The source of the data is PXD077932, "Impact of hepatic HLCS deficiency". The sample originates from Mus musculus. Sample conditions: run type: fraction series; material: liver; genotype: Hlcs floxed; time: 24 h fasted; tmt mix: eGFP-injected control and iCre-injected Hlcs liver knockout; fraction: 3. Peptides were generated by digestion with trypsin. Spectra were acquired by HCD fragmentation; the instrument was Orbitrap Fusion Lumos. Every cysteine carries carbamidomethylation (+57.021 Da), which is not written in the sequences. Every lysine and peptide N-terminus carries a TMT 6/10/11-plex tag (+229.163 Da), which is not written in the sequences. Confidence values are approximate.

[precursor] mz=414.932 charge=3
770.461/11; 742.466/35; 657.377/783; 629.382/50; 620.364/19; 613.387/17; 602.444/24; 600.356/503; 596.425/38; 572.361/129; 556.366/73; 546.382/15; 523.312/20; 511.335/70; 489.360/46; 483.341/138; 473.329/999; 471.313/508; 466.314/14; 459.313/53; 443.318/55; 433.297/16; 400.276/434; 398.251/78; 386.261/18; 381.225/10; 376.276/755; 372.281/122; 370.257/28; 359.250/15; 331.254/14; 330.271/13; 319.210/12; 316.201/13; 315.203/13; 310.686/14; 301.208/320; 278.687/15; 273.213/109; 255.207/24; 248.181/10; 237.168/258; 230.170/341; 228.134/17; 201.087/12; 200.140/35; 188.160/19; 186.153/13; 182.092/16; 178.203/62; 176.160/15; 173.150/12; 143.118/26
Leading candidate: AVAEGIPK
Conf.: 99%
Theoretical neutral mass: 1241.7749 Da; Matched intensity: 84%; Bond coverage: 7 of 7; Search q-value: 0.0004; Source protein: Methylmalonyl-CoA mutase, mitochondrial (Mmut, P16332); Residues: 456-463; Residues whose order the peaks leave open: none
Fragment ions: 201.087 [int(AE)]; 230.170 [whole tag]; 237.168 [y(2)++]; 273.213 [a(1)]; 301.208 [b(1)]; 359.250 [y(1)-NH3]; 372.281 [a(2)]; 376.276 [y(1)]; 400.276 [b(2)]; 443.318 [a(3)]; 471.313 [b(3)]; 473.329 [y(2)]; 572.361 [a(4)]; 600.356 [b(4)]; 629.382 [a(5)]; 657.377 [b(5)]; 742.466 [a(6)]; 770.461 [b(6)]